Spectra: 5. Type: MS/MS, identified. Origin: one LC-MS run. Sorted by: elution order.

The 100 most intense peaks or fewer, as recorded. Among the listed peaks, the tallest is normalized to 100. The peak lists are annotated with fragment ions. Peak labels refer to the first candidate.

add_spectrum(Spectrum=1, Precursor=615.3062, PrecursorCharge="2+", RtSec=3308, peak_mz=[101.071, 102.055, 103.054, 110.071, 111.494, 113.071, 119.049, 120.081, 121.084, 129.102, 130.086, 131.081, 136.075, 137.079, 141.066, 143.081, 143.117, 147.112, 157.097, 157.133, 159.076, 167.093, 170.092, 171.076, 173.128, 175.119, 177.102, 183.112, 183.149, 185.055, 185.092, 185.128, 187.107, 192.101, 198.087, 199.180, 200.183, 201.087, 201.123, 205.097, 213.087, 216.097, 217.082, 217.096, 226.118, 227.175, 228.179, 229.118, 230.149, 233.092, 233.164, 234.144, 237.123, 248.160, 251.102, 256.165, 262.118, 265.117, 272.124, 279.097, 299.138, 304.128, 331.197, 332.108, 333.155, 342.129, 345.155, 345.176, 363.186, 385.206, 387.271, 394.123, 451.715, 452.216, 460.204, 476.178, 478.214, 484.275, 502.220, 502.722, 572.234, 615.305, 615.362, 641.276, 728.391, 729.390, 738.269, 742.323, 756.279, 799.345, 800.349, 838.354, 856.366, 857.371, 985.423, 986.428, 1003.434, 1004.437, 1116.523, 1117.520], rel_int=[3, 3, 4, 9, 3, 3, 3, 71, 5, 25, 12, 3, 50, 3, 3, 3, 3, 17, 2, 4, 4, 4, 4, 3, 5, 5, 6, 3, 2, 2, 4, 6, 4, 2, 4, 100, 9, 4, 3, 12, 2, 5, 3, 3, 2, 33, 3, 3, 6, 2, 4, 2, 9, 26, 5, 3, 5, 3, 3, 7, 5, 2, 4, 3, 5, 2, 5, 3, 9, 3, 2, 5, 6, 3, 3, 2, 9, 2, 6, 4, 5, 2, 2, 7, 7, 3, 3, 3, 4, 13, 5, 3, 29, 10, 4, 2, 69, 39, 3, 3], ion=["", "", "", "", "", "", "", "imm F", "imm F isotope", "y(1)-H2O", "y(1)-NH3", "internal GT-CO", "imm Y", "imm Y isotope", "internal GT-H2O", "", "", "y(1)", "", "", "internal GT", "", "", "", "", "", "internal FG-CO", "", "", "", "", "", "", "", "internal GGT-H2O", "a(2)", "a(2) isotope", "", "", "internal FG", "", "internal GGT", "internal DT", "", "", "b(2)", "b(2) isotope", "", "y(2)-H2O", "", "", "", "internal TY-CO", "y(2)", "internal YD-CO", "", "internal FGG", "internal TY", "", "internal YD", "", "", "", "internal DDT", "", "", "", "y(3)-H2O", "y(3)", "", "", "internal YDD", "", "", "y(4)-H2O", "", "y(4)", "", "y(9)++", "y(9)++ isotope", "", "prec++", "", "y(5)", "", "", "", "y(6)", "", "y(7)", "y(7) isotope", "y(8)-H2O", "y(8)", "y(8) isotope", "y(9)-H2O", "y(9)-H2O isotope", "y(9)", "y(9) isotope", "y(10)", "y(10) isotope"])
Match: IIFGGTYDDTK - 0.99
Mods: none
Formula: C56H84N12O19
Precursor neutral mass: 1228.598 Da

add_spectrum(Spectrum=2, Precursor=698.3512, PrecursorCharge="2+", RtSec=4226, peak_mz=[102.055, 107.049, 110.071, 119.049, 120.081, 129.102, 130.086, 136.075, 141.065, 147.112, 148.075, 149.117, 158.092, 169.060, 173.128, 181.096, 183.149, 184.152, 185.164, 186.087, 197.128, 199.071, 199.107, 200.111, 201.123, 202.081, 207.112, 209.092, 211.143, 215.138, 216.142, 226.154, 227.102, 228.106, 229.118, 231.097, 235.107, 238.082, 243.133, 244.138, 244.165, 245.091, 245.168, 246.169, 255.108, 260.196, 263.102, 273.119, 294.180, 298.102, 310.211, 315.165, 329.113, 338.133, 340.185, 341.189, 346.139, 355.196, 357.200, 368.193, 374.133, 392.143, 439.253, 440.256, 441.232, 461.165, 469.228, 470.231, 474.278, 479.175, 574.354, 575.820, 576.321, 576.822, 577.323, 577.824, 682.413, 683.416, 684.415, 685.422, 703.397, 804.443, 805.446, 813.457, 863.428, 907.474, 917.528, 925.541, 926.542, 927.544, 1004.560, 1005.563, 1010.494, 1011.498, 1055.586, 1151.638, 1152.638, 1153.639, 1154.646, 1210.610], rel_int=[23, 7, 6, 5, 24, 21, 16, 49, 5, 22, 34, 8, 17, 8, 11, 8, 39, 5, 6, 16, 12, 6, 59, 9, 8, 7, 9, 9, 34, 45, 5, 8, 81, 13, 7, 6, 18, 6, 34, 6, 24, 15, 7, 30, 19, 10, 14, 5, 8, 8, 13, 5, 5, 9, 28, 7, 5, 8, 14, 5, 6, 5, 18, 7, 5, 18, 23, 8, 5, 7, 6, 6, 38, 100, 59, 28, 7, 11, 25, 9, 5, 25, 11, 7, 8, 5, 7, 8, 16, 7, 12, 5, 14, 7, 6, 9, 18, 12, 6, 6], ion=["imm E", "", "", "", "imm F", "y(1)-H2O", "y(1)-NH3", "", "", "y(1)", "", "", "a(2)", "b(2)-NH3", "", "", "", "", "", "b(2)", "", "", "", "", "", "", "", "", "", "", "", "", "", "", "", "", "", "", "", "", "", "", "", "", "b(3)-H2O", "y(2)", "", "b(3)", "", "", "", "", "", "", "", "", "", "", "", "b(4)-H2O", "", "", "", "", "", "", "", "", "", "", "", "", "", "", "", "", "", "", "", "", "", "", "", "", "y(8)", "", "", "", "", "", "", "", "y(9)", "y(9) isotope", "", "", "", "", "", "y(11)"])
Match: NASLFENGTMALK - 0.90
Mods: none
Formula: C60H98N16O20S
Precursor neutral mass: 1394.688 Da

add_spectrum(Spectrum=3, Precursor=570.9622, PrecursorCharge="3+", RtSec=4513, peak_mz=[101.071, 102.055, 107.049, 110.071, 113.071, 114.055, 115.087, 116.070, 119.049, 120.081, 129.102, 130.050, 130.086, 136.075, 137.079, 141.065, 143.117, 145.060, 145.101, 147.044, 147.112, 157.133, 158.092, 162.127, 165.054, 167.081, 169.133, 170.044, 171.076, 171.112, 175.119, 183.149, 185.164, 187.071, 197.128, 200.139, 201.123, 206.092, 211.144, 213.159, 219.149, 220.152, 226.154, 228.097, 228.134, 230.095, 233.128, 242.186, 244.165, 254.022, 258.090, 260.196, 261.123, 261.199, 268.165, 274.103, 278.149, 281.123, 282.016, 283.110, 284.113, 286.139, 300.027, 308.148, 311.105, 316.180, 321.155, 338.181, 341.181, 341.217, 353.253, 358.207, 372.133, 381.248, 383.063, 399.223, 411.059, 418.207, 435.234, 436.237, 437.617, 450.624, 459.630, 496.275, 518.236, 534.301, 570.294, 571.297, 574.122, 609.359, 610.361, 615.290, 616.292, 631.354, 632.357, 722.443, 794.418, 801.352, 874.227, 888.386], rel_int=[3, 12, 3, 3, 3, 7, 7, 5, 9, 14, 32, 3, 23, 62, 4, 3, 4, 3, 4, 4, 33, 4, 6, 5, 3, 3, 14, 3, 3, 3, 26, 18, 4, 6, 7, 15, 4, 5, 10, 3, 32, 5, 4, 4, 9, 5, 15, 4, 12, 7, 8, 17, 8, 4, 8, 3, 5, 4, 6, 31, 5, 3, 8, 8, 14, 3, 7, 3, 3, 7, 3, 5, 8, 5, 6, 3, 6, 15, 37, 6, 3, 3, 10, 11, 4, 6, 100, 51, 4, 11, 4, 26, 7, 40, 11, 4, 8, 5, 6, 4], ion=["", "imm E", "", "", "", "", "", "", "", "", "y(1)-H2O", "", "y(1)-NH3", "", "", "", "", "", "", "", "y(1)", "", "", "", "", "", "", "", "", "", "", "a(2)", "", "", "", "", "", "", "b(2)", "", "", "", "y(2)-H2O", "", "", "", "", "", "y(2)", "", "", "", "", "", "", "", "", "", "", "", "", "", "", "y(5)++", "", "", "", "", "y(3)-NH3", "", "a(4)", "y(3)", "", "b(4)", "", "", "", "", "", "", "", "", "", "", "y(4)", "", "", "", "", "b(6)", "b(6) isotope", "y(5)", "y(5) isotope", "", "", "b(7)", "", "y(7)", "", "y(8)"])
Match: IPIGLDITSGEPC[Carbamidomethyl]NPK - 0.99
Mods: carbamidomethylation on C13
Formula: C74H123N19O25S
Precursor neutral mass: 1709.865 Da

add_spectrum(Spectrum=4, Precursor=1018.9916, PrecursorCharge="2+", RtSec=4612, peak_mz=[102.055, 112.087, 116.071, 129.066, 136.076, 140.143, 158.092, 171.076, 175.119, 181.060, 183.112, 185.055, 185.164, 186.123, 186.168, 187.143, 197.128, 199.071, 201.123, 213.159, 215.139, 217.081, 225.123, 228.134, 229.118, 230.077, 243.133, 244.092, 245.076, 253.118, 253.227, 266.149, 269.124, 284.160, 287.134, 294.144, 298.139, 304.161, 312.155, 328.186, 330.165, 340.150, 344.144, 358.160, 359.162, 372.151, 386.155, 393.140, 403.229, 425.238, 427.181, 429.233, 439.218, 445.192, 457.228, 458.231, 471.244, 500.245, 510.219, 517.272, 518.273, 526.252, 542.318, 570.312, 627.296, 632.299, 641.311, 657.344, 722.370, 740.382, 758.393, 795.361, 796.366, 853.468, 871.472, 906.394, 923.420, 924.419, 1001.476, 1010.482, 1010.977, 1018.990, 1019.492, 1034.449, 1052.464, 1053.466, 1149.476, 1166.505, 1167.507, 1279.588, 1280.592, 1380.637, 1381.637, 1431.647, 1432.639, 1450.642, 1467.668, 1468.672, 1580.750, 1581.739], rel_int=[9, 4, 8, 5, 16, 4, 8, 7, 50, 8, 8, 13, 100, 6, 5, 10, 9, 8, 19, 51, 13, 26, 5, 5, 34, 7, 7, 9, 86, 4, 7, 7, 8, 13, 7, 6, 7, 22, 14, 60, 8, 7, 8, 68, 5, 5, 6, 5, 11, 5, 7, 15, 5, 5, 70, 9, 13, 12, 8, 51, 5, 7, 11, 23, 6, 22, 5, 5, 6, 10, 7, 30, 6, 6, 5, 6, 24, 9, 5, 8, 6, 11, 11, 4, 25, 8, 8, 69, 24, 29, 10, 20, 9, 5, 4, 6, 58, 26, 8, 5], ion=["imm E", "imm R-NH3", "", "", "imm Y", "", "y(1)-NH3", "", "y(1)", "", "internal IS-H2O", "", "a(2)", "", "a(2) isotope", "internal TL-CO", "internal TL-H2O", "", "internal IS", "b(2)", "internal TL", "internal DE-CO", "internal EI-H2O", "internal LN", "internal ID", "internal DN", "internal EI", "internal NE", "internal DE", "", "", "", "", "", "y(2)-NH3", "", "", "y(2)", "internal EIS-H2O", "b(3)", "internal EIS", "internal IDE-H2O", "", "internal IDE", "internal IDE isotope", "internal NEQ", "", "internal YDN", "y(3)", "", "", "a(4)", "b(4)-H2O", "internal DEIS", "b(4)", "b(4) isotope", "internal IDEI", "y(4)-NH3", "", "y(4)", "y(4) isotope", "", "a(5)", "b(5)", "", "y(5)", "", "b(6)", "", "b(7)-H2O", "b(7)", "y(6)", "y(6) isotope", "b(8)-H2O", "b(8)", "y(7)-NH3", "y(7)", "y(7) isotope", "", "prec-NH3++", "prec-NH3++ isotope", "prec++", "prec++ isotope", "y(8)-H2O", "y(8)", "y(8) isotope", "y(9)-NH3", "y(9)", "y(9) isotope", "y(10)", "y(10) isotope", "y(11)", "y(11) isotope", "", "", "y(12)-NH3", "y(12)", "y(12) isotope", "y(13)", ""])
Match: VIDEISTLNEQYDNVER - 0.99
Mods: none
Formula: C86H137N23O34
Precursor neutral mass: 2035.969 Da

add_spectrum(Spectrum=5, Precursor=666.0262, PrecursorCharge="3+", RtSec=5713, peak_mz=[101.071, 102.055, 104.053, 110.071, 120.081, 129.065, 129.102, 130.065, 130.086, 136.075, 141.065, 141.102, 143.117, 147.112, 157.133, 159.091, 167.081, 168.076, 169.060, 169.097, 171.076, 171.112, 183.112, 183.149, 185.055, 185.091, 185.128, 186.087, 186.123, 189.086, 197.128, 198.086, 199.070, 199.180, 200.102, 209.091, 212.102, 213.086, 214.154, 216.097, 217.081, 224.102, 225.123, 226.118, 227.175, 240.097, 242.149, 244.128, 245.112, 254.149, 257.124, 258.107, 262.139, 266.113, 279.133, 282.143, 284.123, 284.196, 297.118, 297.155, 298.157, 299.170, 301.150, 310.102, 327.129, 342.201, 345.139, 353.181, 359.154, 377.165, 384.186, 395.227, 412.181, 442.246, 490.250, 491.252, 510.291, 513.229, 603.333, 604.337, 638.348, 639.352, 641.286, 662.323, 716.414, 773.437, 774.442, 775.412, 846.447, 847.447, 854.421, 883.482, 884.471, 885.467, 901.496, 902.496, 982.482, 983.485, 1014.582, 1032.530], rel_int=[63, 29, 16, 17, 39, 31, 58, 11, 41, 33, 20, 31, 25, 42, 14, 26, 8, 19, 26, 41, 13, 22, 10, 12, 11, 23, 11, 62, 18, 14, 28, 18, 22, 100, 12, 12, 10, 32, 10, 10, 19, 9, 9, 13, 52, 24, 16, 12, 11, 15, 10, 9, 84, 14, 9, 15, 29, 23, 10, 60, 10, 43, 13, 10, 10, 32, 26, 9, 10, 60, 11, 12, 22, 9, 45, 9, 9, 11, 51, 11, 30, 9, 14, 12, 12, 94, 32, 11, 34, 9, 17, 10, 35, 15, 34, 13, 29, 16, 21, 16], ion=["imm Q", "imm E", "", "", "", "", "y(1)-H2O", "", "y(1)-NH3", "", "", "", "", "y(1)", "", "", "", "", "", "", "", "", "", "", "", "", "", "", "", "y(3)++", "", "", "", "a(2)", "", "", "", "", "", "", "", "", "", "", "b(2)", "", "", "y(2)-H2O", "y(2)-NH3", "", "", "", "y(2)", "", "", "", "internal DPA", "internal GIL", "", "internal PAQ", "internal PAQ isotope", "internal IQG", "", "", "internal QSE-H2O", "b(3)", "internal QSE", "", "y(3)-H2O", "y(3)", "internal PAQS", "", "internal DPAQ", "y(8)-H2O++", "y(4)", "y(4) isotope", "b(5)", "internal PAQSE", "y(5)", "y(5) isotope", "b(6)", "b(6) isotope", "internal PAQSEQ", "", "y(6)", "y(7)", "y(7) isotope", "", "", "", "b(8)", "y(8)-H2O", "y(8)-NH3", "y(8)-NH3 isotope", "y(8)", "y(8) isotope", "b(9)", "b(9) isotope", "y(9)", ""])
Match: IIDPAQSEQIQGILLDDK - 0.99
Mods: none
Formula: C87H146N22O31
Precursor neutral mass: 1995.057 Da

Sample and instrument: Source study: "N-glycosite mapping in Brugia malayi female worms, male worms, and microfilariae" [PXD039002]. Species: Brugia malayi. Experimental condition: material: microfilariae; time: microfilariae; treatment: PNGase F deglycosylation in 18O water; extract: total tryptic peptides (no enrichment). Protease for the digest: trypsin. The measurements used Q Exactive as the mass spectrometer and HCD for fragmentation.